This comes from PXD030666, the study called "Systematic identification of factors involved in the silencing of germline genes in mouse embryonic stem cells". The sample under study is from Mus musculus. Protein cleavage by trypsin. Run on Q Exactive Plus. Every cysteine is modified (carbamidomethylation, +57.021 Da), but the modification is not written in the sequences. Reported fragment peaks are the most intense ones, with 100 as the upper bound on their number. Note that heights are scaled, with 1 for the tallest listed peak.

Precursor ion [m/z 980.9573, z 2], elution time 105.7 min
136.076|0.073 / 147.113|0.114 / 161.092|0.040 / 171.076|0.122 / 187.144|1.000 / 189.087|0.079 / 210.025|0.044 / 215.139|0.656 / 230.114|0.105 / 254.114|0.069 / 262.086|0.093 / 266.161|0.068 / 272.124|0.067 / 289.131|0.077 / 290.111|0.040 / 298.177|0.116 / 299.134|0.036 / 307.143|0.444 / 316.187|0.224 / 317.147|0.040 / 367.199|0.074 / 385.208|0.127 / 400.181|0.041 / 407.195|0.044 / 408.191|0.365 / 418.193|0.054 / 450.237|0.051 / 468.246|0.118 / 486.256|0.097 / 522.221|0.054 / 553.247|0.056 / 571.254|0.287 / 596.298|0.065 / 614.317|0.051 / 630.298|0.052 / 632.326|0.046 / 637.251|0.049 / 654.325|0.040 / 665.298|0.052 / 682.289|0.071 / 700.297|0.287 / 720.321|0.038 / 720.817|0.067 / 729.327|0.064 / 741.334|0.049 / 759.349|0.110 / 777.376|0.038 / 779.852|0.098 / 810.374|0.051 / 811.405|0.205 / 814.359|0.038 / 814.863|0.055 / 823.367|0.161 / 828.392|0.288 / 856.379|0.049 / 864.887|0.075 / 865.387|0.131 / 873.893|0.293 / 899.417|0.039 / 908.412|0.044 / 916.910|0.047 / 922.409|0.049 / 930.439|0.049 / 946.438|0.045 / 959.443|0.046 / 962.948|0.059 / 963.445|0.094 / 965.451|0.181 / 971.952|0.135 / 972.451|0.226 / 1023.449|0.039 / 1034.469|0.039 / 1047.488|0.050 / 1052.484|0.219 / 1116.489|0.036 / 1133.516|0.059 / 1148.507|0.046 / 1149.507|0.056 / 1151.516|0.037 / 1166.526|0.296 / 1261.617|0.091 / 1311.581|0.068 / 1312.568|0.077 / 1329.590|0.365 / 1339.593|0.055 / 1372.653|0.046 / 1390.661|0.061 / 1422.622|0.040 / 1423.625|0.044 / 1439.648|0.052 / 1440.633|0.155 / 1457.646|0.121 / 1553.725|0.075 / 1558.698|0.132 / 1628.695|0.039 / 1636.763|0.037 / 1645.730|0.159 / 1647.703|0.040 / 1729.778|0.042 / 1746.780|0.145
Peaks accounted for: 147.113 -> y1 +K, 307.143 -> y2 +C, 408.191 -> y3 +T, 571.254 -> y4 +Y, 700.297 -> y5 +E, 828.392 -> y6 +K, 965.451 -> y7 +H, 1052.484 -> y8 +S, 1166.526 -> y9 +N, 1329.590 -> y10 +Y, 665.298 -> y10++, 1457.646 -> y11 +Q, 729.327 -> y11++, 1558.698 -> y12 +T, 779.852 -> y12++, 1645.730 -> y13 +S, 823.367 -> y13++, 1746.780 -> y14 +T, 873.893 -> y14++, 930.439 -> y15++ +L, 215.139 -> b2 +TL, 316.187 -> b3 +T, 632.326 -> b6 +STQ, 1133.516 -> b10, 1261.617 -> b11 +K, 1390.661 -> b12 +E, 1553.725 -> b13 +Y, 289.131 -> y2-H2O, 553.247 -> y4-H2O, 682.289 -> y5-H2O, 810.374 -> y6-H2O, 1034.469 -> y8-H2O, 1148.507 -> y9-H2O, 1149.507 -> y9-NH3, 1311.581 -> y10-H2O, 1312.568 -> y10-NH3, 1439.648 -> y11-H2O, 1440.633 -> y11-NH3, 720.321 -> y11-H2O++, 720.817 -> y11-NH3++, 1628.695 -> y13-NH3, 814.359 -> y13-H2O++, 864.887 -> y14-H2O++, 865.387 -> y14-NH3++, 298.177 -> b3-H2O, 385.208 -> b4-H2O, 486.256 -> b5-H2O, 614.317 -> b6-H2O, 1116.489 -> b10-NH3, 1372.653 -> b12-H2O, 1636.763 -> b14-H2O, 187.144 -> a2, 971.952 -> precursor-H2O++, 972.451 -> precursor-NH3++, 161.092 -> internal-TS-CO, 171.076 -> internal-TS-H2O, 189.087 -> internal-TS, 230.114 -> internal-TQ, 262.086 -> internal-TC, 266.161 -> internal-HK, 299.134 -> internal-STQ-H2O, 317.147 -> internal-STQ, 418.193 -> internal-TSTQ, 136.076 -> imm(Y), 814.863 -> y13-H2O++ 13C
ID: TLTSTQYNSHKEYTCK
Match confidence: almost certain, 99%
Competing matches: none in contention
Modified residues: only the fixed ones
Precursor error: +0.2 ppm
Bonds covered: 15 of 15
Precursor neutral mass: 1959.900 Da
Termini: one end was not made by the enzyme
Residues the ladder does not order: none